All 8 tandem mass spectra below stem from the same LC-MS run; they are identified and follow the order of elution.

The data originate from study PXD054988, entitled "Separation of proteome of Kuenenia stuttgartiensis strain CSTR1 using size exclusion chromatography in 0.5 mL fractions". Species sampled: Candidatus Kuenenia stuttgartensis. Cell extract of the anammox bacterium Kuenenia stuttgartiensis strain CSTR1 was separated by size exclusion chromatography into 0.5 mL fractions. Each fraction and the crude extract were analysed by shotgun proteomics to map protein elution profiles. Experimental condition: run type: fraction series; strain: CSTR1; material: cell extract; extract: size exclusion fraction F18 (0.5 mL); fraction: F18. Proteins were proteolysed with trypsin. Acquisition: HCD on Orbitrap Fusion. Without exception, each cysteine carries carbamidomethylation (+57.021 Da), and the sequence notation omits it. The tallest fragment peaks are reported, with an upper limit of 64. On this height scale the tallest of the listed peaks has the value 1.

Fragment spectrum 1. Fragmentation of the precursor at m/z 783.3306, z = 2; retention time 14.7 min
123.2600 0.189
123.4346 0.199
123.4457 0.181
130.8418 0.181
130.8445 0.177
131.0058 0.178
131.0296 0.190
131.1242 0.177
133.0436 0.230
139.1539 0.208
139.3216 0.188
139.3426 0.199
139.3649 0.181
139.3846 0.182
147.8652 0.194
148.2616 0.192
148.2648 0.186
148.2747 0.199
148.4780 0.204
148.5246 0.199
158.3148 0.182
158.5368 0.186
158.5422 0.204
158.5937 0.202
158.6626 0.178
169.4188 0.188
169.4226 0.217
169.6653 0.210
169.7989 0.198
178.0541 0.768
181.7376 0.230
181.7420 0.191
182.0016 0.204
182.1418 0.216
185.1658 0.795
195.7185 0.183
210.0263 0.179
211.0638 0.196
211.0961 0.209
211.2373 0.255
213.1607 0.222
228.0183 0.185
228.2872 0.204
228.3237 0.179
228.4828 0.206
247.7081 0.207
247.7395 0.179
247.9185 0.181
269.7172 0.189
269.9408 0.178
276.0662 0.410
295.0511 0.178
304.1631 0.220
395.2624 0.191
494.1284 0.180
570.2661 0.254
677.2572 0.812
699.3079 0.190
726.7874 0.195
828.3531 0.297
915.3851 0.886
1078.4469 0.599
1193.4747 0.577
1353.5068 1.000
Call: LVCDYSEEHEER
P(correct): 0.99
Annotated peaks:
y2	304.1631
y4	570.2661
y5	699.3079
y6	828.3531
y7	915.3851
y8	1078.4469
y9	1193.4747
y10	1353.5068
y10++	677.2572
y11++	726.7874
b2	213.1607
a2	185.1658
imm C(cam)	133.0436

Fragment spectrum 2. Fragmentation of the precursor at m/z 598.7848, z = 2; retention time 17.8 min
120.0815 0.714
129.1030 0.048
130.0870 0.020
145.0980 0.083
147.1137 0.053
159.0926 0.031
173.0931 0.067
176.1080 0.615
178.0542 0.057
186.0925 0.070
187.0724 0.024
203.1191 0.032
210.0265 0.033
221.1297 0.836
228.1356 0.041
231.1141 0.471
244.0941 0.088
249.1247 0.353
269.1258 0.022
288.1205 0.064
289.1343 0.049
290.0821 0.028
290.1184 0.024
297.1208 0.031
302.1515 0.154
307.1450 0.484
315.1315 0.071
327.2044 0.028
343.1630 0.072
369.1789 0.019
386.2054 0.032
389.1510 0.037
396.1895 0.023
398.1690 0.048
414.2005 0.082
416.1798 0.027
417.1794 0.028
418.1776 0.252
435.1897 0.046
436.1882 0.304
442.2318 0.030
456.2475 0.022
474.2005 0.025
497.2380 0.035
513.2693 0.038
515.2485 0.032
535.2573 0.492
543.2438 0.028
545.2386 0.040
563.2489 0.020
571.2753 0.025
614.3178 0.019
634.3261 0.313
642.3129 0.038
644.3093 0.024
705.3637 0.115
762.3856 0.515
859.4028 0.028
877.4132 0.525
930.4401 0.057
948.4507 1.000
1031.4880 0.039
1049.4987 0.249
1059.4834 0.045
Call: FTADGAVVECK
P(correct): 0.99
Annotated peaks:
y1	147.1137
y2	307.1450
y3	436.1882
y4	535.2573
y5	634.3261
y6	705.3637
y7	762.3856
y8	877.4132
y9	948.4507
y10	1049.4987
b2	249.1247
b4	435.1897
b6	563.2489
y1-H2O	129.1030
y1-NH3	130.0870
y2-H2O	289.1343
y2-NH3	290.1184
y3-H2O	418.1776
y8-H2O	859.4028
y9-H2O	930.4401
y10-H2O	1031.4880
b2-H2O	231.1141
b3-H2O	302.1515
b4-H2O	417.1794
b5-H2O	474.2005
b6-H2O	545.2386
b7-H2O	644.3093
a2	221.1297
internal TA-CO	145.0980
internal TA	173.0931
internal AD	187.0724
internal GAV	228.1356
internal ADG	244.0941
internal TAD	288.1205
internal EC	290.0821
internal ADGA	315.1315
internal GAVV	327.2044
internal DGAV	343.1630
internal VEC	389.1510
imm F	120.0815

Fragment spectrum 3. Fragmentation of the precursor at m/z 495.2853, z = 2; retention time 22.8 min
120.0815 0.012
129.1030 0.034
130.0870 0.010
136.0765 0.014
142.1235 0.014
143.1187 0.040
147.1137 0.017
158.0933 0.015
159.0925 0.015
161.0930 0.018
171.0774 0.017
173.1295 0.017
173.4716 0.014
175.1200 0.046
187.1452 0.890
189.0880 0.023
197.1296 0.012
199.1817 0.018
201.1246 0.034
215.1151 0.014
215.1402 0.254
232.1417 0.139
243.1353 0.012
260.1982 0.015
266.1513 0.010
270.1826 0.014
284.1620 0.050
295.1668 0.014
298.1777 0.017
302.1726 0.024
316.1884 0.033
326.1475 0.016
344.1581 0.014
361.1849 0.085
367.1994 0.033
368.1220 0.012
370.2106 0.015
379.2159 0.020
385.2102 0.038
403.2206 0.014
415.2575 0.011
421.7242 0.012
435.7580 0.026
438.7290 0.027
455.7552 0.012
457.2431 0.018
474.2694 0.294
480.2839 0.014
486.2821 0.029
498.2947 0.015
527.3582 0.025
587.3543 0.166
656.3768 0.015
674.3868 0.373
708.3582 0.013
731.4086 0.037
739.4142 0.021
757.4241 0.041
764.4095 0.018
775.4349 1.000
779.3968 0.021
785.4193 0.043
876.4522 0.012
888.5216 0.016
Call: TLTSIIEGR
P(correct): 0.99
Annotated peaks:
y1	175.1200
y2	232.1417
y3	361.1849
y4	474.2694
y5	587.3543
y6	674.3868
y7	775.4349
y8	888.5216
b2	215.1402
b3	316.1884
b4	403.2206
y1-NH3	158.0933
y2-NH3	215.1151
y3-NH3	344.1581
y4-NH3	457.2431
y6-H2O	656.3768
y7-H2O	757.4241
y7-H2O++	379.2159
y8-H2O++	435.7580
b2-H2O	197.1296
b3-H2O	298.1777
b4-H2O	385.2102
b5-H2O	498.2947
a2	187.1452
prec-H2O++	486.2821
internal TS-CO	161.0930
internal TS-H2O	171.0774
internal SI-CO	173.1295
internal TS	189.0880
internal SI	201.1246
internal IE	243.1353
internal LTS-H2O	284.1620
internal LTS	302.1726
internal LTSI	415.2575

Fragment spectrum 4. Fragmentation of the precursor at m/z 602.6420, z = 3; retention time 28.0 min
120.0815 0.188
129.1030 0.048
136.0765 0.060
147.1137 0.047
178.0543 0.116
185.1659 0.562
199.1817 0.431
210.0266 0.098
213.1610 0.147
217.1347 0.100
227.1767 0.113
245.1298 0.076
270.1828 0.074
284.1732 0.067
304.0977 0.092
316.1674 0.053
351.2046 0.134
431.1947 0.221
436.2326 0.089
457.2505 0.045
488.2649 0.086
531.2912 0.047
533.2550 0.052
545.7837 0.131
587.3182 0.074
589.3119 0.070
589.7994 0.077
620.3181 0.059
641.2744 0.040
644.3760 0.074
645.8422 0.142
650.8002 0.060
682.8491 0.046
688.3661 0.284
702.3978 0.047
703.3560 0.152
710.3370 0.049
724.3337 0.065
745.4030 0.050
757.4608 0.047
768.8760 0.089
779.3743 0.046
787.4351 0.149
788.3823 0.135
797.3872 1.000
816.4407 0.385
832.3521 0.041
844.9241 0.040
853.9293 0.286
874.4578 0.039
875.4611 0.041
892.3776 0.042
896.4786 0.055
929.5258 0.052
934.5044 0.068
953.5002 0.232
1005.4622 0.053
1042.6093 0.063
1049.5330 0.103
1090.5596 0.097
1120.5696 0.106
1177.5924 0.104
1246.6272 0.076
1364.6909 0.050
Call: VLGMDLSHGGHLTHGFK
P(correct): 0.99
Annotated peaks:
y1	147.1137
y3	351.2046
y4	488.2649
y5	589.3119
y6	702.3978
y8	896.4786
y9	953.5002
y10	1090.5596
y10++	545.7837
y11	1177.5924
y12++	645.8422
y13++	703.3560
y14++	768.8760
y15++	797.3872
y16++	853.9293
b2	213.1610
b3	270.1828
y1-H2O	129.1030
y15-H2O++	788.3823
y16-H2O++	844.9241
a2	185.1659
internal GMD	304.0977
imm F	120.0815

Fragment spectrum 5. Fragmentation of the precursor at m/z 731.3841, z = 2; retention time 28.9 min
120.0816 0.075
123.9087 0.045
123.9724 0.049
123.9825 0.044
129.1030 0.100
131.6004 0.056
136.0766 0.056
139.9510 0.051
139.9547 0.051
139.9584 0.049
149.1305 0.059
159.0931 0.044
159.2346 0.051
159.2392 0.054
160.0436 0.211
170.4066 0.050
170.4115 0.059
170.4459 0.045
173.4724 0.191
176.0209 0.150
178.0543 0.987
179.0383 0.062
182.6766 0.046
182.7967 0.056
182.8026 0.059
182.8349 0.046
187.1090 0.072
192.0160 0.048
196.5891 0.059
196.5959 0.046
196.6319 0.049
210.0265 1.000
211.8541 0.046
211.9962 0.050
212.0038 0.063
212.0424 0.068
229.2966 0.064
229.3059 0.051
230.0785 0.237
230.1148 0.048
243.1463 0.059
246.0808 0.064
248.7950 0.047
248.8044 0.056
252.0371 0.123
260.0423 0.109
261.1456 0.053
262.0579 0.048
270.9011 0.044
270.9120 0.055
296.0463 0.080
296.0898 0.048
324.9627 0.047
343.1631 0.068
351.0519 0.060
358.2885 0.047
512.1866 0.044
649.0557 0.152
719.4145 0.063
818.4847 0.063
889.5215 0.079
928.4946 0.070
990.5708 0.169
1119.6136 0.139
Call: DNLETAVMEALKK
P(correct): 0.90
Annotated peaks:
y6	719.4145
y7	818.4847
y8	889.5215
y9	990.5708
y10	1119.6136
b2	230.0785
b3	343.1631
y1-H2O	129.1030

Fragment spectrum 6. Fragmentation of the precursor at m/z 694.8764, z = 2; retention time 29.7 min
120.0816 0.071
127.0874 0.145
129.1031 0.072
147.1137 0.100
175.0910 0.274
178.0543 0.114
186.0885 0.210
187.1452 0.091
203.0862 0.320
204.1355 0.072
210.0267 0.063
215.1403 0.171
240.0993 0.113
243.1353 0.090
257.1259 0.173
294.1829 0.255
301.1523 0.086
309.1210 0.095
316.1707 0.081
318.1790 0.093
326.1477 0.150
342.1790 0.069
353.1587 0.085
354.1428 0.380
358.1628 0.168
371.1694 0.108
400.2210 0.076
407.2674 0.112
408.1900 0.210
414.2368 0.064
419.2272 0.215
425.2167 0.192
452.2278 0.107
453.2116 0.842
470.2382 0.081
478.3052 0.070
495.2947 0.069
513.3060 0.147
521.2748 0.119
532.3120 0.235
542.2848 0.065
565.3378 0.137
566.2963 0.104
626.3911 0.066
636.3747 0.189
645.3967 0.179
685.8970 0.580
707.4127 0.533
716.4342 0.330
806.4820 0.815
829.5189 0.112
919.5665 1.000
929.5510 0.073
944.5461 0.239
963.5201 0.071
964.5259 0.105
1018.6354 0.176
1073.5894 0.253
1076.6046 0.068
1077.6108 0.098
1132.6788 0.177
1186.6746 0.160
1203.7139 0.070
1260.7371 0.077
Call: AMLEDIAILTNGK
P(correct): 0.99
Annotated peaks:
y1	147.1137
y2	204.1355
y3	318.1790
y4	419.2272
y5	532.3120
y6	645.3967
y7	716.4342
y8	829.5189
y9	944.5461
y10	1073.5894
y11	1186.6746
b2	203.0862
b3	316.1707
y1-H2O	129.1031
y3-NH3	301.1523
a2	175.0910
internal LED	358.1628
Probably co-isolated: QGANVIVAASAIFK (2+, m/z 694.90): b2 186.0885, b3 257.1259, y2 294.1829, b4 371.1694, y3 407.2674, b5 470.2382, y4 478.3052, y5 565.3378, y6 636.3747, y7 707.4127, y8 806.4820, y9 919.5665, y10 1018.6354, y11 1132.6788, y12 1203.7139, y13 1260.7371

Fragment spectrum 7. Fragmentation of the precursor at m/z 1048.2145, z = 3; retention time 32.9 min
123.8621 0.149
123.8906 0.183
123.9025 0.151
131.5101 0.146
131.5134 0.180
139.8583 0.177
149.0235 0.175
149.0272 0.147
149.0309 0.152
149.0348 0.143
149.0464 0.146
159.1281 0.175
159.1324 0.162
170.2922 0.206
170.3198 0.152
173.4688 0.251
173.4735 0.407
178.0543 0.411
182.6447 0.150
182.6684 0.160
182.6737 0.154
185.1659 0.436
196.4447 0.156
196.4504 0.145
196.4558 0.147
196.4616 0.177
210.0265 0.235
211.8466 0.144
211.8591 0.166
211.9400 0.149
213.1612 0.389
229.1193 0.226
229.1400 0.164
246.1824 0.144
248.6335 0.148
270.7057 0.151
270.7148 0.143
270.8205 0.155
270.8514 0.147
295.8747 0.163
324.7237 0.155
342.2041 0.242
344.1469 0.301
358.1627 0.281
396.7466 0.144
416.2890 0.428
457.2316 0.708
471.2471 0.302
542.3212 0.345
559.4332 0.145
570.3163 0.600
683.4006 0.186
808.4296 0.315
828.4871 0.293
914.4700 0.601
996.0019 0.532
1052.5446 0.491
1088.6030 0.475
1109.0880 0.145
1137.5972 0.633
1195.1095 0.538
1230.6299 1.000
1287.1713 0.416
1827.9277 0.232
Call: IVEDLIADGLLYPDAANRDPYPLSDGIVK
P(correct): 0.99
Annotated peaks:
y2	246.1824
y4	416.2890
y8	828.4871
y10	1088.6030
y15++	808.4296
y17	1827.9277
y17++	914.4700
y18++	996.0019
y19++	1052.5446
y20++	1109.0880
y21++	1137.5972
y22++	1195.1095
y23++	1230.6299
y24++	1287.1713
b2	213.1612
b3	342.2041
b4	457.2316
b5	570.3163
b6	683.4006
a2	185.1659
a5	542.3212
internal VE	229.1193
internal VED	344.1469
internal EDL	358.1627
internal EDLI	471.2471

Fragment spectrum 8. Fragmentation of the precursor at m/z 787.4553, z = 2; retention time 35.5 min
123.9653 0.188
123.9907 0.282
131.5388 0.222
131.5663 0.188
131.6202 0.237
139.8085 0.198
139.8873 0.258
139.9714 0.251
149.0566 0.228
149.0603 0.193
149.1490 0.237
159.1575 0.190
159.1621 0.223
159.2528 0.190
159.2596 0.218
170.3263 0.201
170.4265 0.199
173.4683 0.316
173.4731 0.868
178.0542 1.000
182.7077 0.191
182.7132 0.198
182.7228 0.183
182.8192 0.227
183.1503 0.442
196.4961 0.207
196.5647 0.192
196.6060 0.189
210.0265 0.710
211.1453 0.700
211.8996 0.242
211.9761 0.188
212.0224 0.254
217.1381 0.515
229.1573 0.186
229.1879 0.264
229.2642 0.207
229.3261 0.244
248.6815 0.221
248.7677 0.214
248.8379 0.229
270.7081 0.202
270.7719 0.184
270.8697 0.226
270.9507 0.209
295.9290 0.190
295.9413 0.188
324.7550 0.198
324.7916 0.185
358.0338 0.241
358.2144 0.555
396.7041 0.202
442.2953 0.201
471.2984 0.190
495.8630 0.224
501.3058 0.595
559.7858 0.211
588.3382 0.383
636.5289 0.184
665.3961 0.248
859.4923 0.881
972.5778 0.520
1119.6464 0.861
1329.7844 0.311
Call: MIPLFIASLSPLSGK
P(correct): 0.90
Annotated peaks:
y5	501.3058
y6	588.3382
y9	859.4923
y10	972.5778
y11	1119.6464
y13	1329.7844
y13++	665.3961
a2	217.1381
internal PLF	358.2144
internal IPLF	471.2984